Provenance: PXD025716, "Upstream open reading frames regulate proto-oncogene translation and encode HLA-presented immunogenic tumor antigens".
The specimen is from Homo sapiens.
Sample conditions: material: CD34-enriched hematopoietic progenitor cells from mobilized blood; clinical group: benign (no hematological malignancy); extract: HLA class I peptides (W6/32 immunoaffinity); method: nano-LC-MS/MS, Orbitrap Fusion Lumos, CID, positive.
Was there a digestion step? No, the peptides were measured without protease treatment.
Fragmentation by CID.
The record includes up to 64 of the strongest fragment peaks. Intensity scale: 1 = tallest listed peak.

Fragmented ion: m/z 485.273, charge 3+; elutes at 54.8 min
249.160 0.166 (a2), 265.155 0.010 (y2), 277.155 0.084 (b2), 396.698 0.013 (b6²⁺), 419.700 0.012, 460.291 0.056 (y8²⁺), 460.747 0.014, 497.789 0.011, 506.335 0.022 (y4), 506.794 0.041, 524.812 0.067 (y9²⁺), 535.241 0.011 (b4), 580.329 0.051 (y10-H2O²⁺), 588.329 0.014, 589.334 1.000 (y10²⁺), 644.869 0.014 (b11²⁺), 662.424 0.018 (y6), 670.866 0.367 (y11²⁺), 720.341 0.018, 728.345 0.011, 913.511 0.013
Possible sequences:
#1 IYEETRGVLKVF (confidence 99%)
Formula: C68H108N16O19
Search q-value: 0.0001
Protein's organism: Homo sapiens
Observed mass: 1452.797 Da